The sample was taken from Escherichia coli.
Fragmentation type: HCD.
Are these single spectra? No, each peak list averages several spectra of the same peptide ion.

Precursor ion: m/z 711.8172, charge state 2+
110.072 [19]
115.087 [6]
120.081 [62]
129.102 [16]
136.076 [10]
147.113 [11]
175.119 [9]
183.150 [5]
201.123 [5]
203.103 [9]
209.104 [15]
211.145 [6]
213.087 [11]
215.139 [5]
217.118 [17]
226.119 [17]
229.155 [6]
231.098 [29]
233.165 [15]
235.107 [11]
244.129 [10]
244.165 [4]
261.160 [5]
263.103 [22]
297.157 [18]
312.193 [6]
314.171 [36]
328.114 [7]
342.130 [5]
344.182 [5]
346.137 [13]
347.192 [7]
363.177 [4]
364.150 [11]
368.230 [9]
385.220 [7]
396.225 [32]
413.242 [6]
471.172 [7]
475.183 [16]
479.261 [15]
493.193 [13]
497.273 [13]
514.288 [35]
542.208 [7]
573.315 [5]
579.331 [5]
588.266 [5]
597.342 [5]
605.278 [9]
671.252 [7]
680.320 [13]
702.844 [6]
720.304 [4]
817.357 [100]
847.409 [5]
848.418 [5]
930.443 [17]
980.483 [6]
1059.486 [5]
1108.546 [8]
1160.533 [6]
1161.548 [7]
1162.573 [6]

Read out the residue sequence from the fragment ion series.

Precursor record: m/z 711.8172 | charge 2+ | neutral mass 1421.620 Da.

The y series goes from the C-terminus, and its starting value is water plus a proton (19.018):
y1 147.113: +128.095 = K
y3 347.192: +200.079 = tentatively A + E, or C + P, order unknown
y5 605.278: +258.086 = a gap consistent with E + E
y6 720.304: +115.026 = D
y7 817.357: +97.053 = P
y8 930.443: +113.086 = L/I
y9 1059.486: +129.043 = E
y10 1160.533: +101.047 = T
From the last y ion up to MH+: 262.09 = tentatively D + F, or M + M, order unknown

Take a proton (1.007) as the start and read the b series from the N-terminus:
b2 263.103: +262.096 = tentatively D + F, or M + M, order unknown
b3 364.150: +101.047 = T
b4 493.193: +129.043 = E

From these steps alone: [262.096 Da]TELPD[258.086 Da][200.079 Da]K. I and L are not distinguished.

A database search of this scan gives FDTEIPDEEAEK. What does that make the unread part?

- FD: calculated 262.095, observed 262.096
- EE: calculated 258.085, observed 258.086
- AE: calculated 200.080, observed 200.079
Whole peptide: calculated 1421.620 Da, measured 1421.620.

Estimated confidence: 99%
Marked peaks: immonium F 120.081, y1-H2O 129.102, y1 147.113, a2 235.107, b2 263.103, int PDE 342.130, int TEI 344.182, b3-H2O 346.137, y3 347.192, b3 364.150, int PDEE 471.172, b4-H2O 475.183, b4 493.193, int PDEEA 542.208, b5-H2O 588.266, y5 605.278, int PDEEAE 671.252, y6 720.304, y7 817.357, y8 930.443, y9 1059.486, y10 1160.533, y10 M+1 1161.548